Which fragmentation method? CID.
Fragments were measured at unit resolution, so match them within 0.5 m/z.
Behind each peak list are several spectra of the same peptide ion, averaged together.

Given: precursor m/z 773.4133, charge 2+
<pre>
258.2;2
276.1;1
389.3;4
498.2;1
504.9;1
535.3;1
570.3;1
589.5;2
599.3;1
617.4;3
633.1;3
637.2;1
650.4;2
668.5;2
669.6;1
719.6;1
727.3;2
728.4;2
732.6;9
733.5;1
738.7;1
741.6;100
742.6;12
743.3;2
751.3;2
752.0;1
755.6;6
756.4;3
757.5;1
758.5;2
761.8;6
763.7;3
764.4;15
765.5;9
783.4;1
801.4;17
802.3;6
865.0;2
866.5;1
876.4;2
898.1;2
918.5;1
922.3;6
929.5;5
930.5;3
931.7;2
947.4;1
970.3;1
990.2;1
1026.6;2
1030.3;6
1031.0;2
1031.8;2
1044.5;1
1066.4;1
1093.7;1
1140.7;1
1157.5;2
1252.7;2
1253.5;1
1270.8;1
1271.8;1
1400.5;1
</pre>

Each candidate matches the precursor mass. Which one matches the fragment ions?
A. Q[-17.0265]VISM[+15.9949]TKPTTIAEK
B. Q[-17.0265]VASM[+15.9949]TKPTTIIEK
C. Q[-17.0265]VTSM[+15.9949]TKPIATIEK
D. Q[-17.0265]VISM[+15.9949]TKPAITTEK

B: Q[-17.0265]VASM[+15.9949]TKPTTIIEK.

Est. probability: 0.99
Labelled peaks:
ion	m/z
y3	389.3
y7	801.4
y8	929.5
y10^2	589.5
y11^2	633.1
b6	617.4
b11	1157.5
y2-H2O	258.2
b7-H2O	727.3
precursor-H2O^2	764.4
y7 13C	802.3
y8 13C	930.5